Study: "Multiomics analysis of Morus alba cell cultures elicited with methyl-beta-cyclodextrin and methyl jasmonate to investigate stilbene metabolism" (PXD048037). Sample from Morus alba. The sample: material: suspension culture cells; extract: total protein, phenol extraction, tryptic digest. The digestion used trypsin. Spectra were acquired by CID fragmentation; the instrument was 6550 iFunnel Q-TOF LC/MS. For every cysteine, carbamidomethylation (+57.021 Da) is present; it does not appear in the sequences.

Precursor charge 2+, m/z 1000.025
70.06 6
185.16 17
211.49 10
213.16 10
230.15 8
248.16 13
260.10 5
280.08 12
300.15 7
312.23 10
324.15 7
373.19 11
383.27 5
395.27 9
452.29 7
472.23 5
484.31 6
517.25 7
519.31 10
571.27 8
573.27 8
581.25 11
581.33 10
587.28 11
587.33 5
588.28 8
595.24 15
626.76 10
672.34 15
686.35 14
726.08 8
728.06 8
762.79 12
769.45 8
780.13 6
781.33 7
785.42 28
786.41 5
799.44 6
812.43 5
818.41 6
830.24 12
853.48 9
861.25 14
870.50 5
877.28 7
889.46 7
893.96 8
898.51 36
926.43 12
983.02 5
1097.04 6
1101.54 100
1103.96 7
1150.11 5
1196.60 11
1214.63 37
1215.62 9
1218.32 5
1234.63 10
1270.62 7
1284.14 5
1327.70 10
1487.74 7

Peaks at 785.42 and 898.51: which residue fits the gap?
The residue mass of leucine or isoleucine (L/I) is 113.08, which matches the gap of 113.09.

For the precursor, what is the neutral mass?
1998.035 Da, i.e. (m/z − 1.00728) × 2.

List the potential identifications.
1. VIVAECILPDAPDSSLATK	0.99

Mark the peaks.
mz,ion
70.06,imm P
185.16,a(2)
213.16,b(2)
230.15,y(2)-18
248.16,y(2)
300.15,internal VAE
312.23,b(3)
383.27,b(4)
519.31,y(5)
571.27,internal PDSSLA
672.34,b(6)
785.42,b(7)
818.41,y(8)
889.46,y(9)
893.96,y(17)^2
898.51,b(8)
1101.54,y(11)
1196.60,y(12)-18
1214.63,y(12)
1327.70,y(13)
1487.74,y(14)

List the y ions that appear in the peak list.
y2, y5, y8, y9, y11, y12, y13, y14 and y17.

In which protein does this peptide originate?
Caffeic acid 3-O-methyltransferase (L484_003471, W9R5L1, Morus notabilis), residues 76 to 94.

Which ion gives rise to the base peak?
mz=1101.54; ion=y(11); description=the last 11 residues (PDAPDSSLATK), charge 1+

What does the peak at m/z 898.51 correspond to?
Identity of m/z 898.51: b(8) - the first 8 residues (VIVAECIL), charge 1+.